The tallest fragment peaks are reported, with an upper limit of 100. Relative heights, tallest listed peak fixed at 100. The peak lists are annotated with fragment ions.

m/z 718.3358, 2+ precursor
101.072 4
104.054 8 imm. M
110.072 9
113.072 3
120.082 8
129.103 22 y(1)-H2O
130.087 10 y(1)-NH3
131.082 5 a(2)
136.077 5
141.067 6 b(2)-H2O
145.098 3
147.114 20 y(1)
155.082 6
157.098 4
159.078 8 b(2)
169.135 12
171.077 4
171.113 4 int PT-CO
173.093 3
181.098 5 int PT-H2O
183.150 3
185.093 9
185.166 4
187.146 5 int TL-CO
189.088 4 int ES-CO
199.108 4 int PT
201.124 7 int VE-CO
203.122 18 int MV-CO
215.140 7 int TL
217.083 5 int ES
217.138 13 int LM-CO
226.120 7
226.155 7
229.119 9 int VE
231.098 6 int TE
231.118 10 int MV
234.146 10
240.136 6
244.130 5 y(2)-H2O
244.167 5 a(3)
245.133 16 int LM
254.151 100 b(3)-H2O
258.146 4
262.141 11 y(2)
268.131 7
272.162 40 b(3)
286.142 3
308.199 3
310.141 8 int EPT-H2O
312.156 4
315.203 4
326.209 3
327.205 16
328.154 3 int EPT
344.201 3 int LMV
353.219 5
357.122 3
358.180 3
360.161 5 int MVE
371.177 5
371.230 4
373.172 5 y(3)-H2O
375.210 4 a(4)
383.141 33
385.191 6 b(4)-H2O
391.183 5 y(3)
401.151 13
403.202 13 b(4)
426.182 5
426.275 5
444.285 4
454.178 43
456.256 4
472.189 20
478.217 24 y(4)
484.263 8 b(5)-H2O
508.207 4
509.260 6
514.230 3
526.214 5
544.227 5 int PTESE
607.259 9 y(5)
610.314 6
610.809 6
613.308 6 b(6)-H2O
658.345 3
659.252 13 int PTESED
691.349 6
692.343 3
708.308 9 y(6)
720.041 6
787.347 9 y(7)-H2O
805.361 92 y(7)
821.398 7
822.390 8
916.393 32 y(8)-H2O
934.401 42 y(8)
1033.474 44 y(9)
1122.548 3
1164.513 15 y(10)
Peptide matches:
1) GTLMVEPTESEDK | 90%
Elemental formula: C59H98N14O25S; Theoretical neutral mass: 1434.6548 Da; Error: +1.5 ppm; Explained intensity: 66%; Cleavages seen: 11 of 12; Organism: Homo sapiens; Neutral mass: 1434.657 Da; Stretches of unproven order: G1-T2

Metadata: Material from Homo sapiens was analysed. Recorded for this sample: method: Q Exactive, LC-MS/MS. These are HCD spectra.